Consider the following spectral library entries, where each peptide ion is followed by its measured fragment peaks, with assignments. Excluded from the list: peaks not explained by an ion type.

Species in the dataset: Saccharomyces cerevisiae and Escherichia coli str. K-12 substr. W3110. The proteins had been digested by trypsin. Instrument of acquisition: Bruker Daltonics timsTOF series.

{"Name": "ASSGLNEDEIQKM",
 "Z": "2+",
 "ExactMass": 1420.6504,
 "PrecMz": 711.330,
 "mass": [416.219, 519.294, 648.335, 702.826, 763.358, 892.409, 988.429, 1006.445, 1176.558, 1263.581],
 "rel_int": [37, 63, 39, 66, 36, 62, 65, 77, 100, 73],
 "label": ["b5", "y4", "y5", "parent-NH3++", "y6", "y7", "y8-H2O", "y8", "y10", "y11"]}
Estimated probability: 99%